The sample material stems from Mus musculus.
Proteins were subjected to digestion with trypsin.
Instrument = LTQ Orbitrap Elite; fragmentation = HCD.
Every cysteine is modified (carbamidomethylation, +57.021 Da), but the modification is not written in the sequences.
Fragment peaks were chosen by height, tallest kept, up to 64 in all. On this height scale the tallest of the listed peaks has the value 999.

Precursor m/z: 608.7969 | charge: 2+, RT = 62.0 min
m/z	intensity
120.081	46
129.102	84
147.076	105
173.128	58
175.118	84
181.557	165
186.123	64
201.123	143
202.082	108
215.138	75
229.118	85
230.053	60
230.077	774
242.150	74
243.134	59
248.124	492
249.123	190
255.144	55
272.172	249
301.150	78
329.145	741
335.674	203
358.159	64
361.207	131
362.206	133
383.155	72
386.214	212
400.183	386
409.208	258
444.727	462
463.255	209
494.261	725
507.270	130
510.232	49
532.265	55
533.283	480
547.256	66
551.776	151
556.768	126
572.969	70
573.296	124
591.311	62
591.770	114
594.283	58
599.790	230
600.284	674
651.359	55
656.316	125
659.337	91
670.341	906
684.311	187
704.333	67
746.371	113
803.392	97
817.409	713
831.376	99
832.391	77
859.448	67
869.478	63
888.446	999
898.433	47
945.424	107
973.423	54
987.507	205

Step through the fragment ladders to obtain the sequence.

The precursor at m/z 608.7969 with charge 2+ has a neutral mass of 1215.579 Da.

y ladder as read from the C-terminus, with water plus a proton (19.018) as the base:
y1 175.118: +156.100 = R
y2 272.172: +97.054 = P
y3 386.214: +114.042 = N
y4 533.283: +147.069 = F
y5 670.341: +137.058 = H
y6 817.409: +147.068 = F
y7 888.446: +71.037 = A
y8 987.507: +99.061 = V
From the final y ion to the full peptide (MH+): 229.08 = a gap that could be D + N

b ladder, starting at 1.007 for a proton, read from the N-terminus:
b2 230.077: +229.070 = a gap that could be D + N
b3 329.145: +99.068 = V
b4 400.183: +71.038 = A
b5 547.256: +147.073 = F
b6 684.311: +137.055 = H
b7 831.376: +147.065 = F
b8 945.424: +114.048 = N
Beyond the last b ion, up to the whole peptide (MH+, less water): 253.15 = a gap that could be P + R

The steps fix (229.070 Da)VAFHFNPR, where a mass stands for residues that they leave open.

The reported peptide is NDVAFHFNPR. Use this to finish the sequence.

The gap of 229.070 is ND, calculated 229.070.
The peptide's calculated mass is 1215.579 Da.

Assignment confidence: 99%
Peak labels: immonium F (120.081); y1+ (175.118); a2+ (202.082); b2+ (230.077); y2-NH3+ (255.144); y2+ (272.172); a3+ (301.150); b3+ (329.145); y5++ (335.674); b4-NH3+ (383.155); y3+ (386.214); b4+ (400.183); y6++ (409.208); y7++ (444.727); y8++ (494.261); y4+ (533.283); b5+ (547.256); y9++ (551.776); p-H2O++ (599.790); p-NH3++ (600.284); a6+ (656.316); y5+ (670.341); b6+ (684.311); y6+ (817.409); b7+ (831.376); y7+ (888.446); b8+ (945.424); y8+ (987.507)